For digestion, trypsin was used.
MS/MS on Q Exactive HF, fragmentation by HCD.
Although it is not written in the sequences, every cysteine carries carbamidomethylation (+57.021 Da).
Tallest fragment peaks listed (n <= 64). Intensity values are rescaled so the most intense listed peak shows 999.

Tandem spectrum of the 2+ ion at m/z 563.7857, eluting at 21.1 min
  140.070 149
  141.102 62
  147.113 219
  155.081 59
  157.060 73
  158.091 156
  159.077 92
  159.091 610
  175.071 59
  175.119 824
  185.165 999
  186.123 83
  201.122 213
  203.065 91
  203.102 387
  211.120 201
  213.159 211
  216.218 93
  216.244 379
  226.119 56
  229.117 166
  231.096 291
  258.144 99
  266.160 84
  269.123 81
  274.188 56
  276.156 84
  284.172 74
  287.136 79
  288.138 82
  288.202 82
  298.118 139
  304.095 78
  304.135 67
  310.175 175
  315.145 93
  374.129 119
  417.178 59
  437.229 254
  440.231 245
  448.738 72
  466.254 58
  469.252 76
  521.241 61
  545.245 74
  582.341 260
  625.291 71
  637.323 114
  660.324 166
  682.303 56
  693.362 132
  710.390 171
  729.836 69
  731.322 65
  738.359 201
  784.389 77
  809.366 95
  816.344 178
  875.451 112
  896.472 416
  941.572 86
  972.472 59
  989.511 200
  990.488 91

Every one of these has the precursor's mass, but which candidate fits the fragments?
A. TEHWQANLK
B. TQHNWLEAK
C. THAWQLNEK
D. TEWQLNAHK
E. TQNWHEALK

Answer: D, TEWQLNAHK. Compare the matched b and y ions: 5 for A, 1 for B, 2 for C, 10 for D and 1 for E.

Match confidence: 99%
Fragment assignments: 147.11 = y1, 159.09 = imm. W, 203.10 = a2, 231.10 = b2, 266.16 = y2-18, 284.17 = y2, 417.18 = b3, 440.23 = y7-17^2, 448.74 = y7^2, 469.25 = y4, 545.25 = b4, 582.34 = y5, 693.36 = y6-17, 710.39 = y6, 896.47 = y7